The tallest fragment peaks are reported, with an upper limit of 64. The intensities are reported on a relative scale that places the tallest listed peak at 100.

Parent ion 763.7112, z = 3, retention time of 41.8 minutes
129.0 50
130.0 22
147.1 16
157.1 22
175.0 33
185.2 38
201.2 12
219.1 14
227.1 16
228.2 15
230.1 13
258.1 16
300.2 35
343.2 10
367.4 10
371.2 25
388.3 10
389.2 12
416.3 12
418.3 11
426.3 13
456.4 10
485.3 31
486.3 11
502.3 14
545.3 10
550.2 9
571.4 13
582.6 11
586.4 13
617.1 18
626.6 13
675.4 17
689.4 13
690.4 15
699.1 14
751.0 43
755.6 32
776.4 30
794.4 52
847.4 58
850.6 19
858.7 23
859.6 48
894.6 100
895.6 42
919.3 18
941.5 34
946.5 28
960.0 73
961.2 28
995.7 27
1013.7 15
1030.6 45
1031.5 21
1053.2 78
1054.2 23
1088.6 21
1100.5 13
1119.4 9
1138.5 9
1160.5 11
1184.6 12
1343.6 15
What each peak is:
* 175.0 = y1+
* 416.3 = y3+
* 545.3 = y4+
* 847.4 = y8+
* 946.5 = y9+
* 1160.5 = y11+
* 751.0 = y14++
* 894.6 = y17++
* 960.0 = y18++
* 995.7 = y19++
* 1053.2 = y20++
* 1088.6 = y21++
* 185.2 = b2+
* 300.2 = b3+
* 371.2 = b4+
* 502.3 = b5+
* 1343.6 = b13+
* 157.1 = a2+ or y1-H2O+
Proposed peptides:
  LADAMAESPSRDVVGSGTELQR, 99%
Mods: none
Monoisotopic mass: 2288.1067 Da
Precursor error: +2.2 ppm
Bond coverage: 12 of 21
Species: Homo sapiens
Observed mass: 2288.112 Da

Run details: The sample comes from Homo sapiens. The sample was digested using trypsin. Fragmentation by HCD; spectra measured on Orbitrap Fusion. MS2 resolution: low (0.5 m/z tolerance).